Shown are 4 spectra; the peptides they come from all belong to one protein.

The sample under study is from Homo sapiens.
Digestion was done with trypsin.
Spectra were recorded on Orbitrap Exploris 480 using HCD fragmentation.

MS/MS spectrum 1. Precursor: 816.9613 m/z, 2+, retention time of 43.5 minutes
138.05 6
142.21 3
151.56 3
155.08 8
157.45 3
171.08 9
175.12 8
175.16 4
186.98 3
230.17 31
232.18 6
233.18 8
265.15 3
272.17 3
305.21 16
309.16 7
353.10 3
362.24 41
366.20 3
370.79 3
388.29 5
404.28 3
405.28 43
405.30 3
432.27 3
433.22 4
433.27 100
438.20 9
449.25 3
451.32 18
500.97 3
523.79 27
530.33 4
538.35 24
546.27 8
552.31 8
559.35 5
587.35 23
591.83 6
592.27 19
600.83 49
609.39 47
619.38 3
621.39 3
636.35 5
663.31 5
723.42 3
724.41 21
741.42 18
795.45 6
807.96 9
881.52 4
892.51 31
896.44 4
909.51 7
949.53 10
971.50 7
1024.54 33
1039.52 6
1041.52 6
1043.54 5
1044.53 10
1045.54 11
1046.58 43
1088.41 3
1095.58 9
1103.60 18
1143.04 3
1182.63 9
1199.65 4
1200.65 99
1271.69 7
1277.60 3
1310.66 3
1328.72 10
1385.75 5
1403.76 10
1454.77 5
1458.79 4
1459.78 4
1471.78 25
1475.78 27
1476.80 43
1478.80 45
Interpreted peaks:
* 451.32 = y1 +K[TMTpro]
* 538.35 = y2 +S
* 609.39 = y3 +A
* 724.41 = y4 +D
* 795.45 = y5 +A
* 892.51 = y6 +P
* 949.53 = y7 +G
* 1046.58 = y8 +P
* 523.79 = y8++
* 1103.60 = y9 +G
* 552.31 = y9++
* 1200.65 = y10 +P
* 600.83 = y10++
* 1271.69 = y11 +A
* 636.35 = y11++
* 362.24 = b1 +[TMTpro]-G
* 433.27 = b2 +A
* 530.33 = b3 +P
* 587.35 = b4 +G
* 741.42 = b6 +PG
* 909.51 = b8 +PA
* 1024.54 = b9 +D
* 1095.58 = b10 +A
* 591.83 = y10-H2O++
* 405.28 = a2
* 559.35 = a4
* 881.52 = a8
* 807.96 = prec-H2O++
* 155.08 = internal PG
* 309.16 = internal PGPG
* 438.20 = internal PGPAD
* 305.21 = intact tag
Match: [TMTpro]-GAPGPGPADASK[TMTpro]
Confidence: 99%

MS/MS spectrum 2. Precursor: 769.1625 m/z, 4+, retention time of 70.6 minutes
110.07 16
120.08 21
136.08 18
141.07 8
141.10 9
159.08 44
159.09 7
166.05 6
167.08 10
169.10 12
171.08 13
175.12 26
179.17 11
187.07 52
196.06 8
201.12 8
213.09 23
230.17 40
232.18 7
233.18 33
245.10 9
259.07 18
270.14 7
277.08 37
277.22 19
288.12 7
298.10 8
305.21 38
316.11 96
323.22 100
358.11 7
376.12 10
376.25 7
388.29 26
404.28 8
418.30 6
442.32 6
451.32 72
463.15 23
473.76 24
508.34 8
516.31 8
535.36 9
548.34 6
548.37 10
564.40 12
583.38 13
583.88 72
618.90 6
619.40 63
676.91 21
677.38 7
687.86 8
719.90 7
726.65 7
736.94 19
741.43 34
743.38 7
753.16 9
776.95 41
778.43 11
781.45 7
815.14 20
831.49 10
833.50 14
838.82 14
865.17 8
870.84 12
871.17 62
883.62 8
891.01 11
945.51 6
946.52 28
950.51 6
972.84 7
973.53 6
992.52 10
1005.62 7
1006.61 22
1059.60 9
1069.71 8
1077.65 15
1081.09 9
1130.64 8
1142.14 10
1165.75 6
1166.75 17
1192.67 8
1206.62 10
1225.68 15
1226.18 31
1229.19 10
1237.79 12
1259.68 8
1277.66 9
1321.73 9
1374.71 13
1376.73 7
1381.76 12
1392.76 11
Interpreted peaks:
* 451.32 = y1 +K[TMTpro]
* 883.62 = y2 +K[TMTpro]
* 442.32 = y2++
* 1069.71 = y3 +W
* 535.36 = y3++
* 1166.75 = y4 +P
* 583.88 = y4++
* 1237.79 = y5 +A
* 619.40 = y5++
* 676.91 = y6++ +D
* 741.43 = y7++ +E
* 776.95 = y8++ +A
* 833.50 = y9++ +L
* 891.01 = y10++ +D
* 781.45 = y12+++ +EK[TMTpro]
* 815.14 = y13+++ +T
* 838.82 = y14+++ +A
* 871.17 = y15+++ +P
* 187.07 = b2 +DA
* 316.11 = b3 +E
* 463.15 = b4 +M[Oxidation]
* 298.10 = b3-H2O
* 159.08 = a2
* 288.12 = a3
* 753.16 = prec-CH4SO++++
* 141.10 = internal PA-CO
* 169.10 = internal PA
* 245.10 = internal M[Oxidation]P
* 259.07 = internal EM[Oxidation]-H2O
* 270.14 = internal PAT
* 277.08 = internal EM[Oxidation]
* 548.34 = internal K[TMTpro]D
* 677.38 = internal EK[TMTpro]D
* 778.43 = internal TEK[TMTpro]D
* 831.49 = internal PATEK[TMTpro]
* 946.52 = internal PATEK[TMTpro]D
* 159.09 = imm. W
* 305.21 = intact tag
Match: DAEM[Oxidation]PATEK[TMTpro]DLAEDAPWK[TMTpro]K[TMTpro]
Confidence: 95%

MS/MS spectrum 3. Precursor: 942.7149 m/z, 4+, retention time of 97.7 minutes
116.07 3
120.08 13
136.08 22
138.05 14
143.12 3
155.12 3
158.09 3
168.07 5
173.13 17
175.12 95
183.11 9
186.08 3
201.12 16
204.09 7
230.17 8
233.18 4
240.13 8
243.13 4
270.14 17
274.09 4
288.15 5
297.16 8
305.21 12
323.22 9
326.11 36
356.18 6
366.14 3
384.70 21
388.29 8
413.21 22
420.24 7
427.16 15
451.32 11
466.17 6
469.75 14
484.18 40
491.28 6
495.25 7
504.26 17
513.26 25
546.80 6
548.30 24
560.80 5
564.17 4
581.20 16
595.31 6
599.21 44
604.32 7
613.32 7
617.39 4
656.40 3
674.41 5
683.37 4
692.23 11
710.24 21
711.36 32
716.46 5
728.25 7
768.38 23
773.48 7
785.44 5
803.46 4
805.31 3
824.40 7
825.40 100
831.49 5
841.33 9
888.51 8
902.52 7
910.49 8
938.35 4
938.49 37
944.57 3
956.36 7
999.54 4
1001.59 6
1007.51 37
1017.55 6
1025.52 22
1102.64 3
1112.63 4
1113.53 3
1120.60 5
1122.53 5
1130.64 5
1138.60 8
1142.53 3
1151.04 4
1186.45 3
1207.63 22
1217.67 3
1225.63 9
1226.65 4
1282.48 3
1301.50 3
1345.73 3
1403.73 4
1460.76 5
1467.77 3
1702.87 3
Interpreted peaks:
* 175.12 = y1 +R
* 326.11 = y2 +C[Trioxidation]
* 427.16 = y3 +T
* 484.18 = y4 +G
* 599.21 = y5 +D
* 728.25 = y6 +E
* 841.33 = y7 +L
* 956.36 = y8 +D
* 1186.45 = y10 +TE
* 1122.53 = y17++
* 1151.04 = y18++ +G
* 420.24 = b1 +[TMTpro]-D
* 491.28 = b2 +A
* 548.30 = b3 +G
* 711.36 = b4 +Y
* 768.38 = b5 +G
* 825.40 = b6 +G
* 938.49 = b7 +L
* 1025.52 = b8 +S
* 1138.60 = b9 +L
* 1225.63 = b10 +S
* 1467.77 = b12 +IE
* 158.09 = y1-NH3
* 466.17 = y4-H2O
* 581.20 = y5-H2O
* 710.24 = y6-H2O
* 938.35 = y8-H2O
* 1282.48 = y11-H2O
* 1113.53 = y17-H2O++
* 1142.53 = y18-NH3++
* 1007.51 = b8-H2O
* 1120.60 = b9-H2O
* 1207.63 = b10-H2O
* 683.37 = a4
* 910.49 = a7
* 173.13 = internal LS-CO
* 183.11 = internal LS-H2O
* 201.12 = internal LS
* 243.13 = internal IE
* 270.14 = internal SLS-H2O
* 288.15 = internal SLS
* 617.39 = internal PSK[TMTpro]
* 674.41 = internal GPSK[TMTpro]
* 716.46 = internal PSK[TMTpro]V
* 831.49 = internal PSK[TMTpro]VD
* 944.57 = internal PSK[TMTpro]VDI
* 136.08 = imm. Y
* 305.21 = intact tag
Match: [TMTpro]-DAGYGGLSLSIEGPSK[TMTpro]VDINTEDLEDGTC[Trioxidation]R
Confidence: 90%

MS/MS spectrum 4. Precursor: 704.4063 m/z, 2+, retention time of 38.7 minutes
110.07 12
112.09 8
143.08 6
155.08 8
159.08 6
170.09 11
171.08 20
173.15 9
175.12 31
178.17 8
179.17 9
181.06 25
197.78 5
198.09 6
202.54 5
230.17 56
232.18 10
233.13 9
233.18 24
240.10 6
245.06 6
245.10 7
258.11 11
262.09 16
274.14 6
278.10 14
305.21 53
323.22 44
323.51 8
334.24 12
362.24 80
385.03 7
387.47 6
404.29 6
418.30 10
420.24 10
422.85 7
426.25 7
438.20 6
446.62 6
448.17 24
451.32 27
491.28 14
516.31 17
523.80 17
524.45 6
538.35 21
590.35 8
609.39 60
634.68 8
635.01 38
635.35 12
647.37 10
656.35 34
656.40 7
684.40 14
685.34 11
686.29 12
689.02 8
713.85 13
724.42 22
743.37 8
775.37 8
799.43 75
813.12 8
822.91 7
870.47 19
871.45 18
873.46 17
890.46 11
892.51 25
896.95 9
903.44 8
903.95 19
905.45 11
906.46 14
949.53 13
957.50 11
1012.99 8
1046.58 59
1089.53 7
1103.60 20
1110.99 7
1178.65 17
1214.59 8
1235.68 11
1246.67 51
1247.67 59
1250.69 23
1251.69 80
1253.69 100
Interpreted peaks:
* 451.32 = y1 +K[TMTpro]
* 538.35 = y2 +S
* 609.39 = y3 +A
* 724.42 = y4 +D
* 892.51 = y6 +PA
* 949.53 = y7 +G
* 1046.58 = y8 +P
* 523.80 = y8++
* 362.24 = b1 +[TMTpro]-G
* 516.31 = b3 +PG
* 684.40 = b5 +PA
* 799.43 = b6 +D
* 870.47 = b7 +A
* 957.50 = b8 +S
* 334.24 = a1
* 656.40 = a5
* 258.11 = internal ADA
* 438.20 = internal PGPAD
* 305.21 = intact tag
Match: [TMTpro]-GPGPADASK[TMTpro]
Confidence: 99%

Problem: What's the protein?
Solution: Filamin-A (FLNA, P21333).